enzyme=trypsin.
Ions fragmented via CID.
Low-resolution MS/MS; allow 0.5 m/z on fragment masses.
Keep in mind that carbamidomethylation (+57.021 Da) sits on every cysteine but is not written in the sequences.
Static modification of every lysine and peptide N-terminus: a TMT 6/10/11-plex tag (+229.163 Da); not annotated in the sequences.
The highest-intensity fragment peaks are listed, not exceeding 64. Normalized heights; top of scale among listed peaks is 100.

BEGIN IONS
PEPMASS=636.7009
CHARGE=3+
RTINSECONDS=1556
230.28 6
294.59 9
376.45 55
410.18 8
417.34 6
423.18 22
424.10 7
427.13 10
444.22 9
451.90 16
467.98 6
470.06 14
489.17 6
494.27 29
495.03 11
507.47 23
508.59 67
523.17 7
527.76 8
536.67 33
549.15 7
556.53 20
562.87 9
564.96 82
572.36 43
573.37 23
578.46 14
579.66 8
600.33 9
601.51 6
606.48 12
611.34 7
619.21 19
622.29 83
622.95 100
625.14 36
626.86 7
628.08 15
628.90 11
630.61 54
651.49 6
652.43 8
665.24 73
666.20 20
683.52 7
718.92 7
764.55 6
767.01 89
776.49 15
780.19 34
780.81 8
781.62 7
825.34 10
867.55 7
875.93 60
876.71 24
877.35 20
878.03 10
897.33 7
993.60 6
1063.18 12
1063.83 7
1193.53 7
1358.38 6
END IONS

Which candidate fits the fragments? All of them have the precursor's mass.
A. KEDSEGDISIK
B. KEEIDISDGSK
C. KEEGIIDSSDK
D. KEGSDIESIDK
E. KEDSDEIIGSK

C. How many b and y ions match? 4 for A, 5 for B, 12 for C, 4 for D and 4 for E.

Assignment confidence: confident
Interpreted peaks:
294.59	b1++
376.45	y1
423.18	b3++
451.90	b4++
508.59	b5++
523.17	y8-H2O++
564.96	b6++
578.46	y3
622.29	b7++
630.61	precursor-H2O+++
652.43	y10-H2O++
665.24	y4
666.20	y4 isotope
767.01	b10++
780.19	y5